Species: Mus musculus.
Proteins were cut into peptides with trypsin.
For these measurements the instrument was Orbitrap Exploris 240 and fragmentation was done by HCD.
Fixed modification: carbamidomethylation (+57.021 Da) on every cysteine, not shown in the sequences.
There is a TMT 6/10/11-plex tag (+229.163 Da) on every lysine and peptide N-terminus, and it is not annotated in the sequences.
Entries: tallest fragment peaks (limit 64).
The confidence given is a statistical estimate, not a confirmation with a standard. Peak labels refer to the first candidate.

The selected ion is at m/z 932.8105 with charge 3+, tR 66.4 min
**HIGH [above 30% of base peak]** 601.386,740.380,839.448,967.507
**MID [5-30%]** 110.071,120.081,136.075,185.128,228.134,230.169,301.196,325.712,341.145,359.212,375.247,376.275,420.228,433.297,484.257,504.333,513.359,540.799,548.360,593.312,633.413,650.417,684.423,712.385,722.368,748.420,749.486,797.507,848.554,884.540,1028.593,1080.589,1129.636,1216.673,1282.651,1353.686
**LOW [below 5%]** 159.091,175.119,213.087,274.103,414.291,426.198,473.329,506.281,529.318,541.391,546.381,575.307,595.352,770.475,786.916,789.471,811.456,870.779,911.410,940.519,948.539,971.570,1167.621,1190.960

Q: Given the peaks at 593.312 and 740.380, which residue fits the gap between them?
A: The two peaks differ by 147.068; this matches phenylalanine (F), residue mass 147.068.

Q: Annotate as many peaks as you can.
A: 120.081 [immonium F], 136.075 [immonium Y], 228.134 [internal-VQ], 230.169 [whole tag], 274.103 [internal-SDA], 301.196 [y3^2+], 359.212 [b1], 376.275 [y1], 504.333 [y2], 506.281 [b2], 575.307 [b3-H2O], 593.312 [b3], 601.386 [y3], 684.423 [y4-CH4SO], 712.385 [a4], 722.368 [y11^2+], 740.380 [b4], 748.420 [y4], 797.507 [y5-CH4SO], 811.456 [a5], 839.448 [b5], 884.540 [y6-CH4SO], 948.539 [y6], 967.507 [b6], 971.570 [y7-CH4SO], 1028.593 [y8-CH4SO], 1080.589 [b7], 1129.636 [y9-CH4SO], 1167.621 [b8], 1216.673 [y10-CH4SO], 1282.651 [b9], 1353.686 [b10]

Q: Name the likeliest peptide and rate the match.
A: EFSFVQLSDAYSTGSSLM(+15.99)PQK
Confidence in the match: firm
Close rivals: -

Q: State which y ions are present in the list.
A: y1, y2, y3, y4, y6 and y11.

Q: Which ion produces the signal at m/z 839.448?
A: mz=839.448; ion=b5; description=the first 5 residues (EFSFV), charge 1+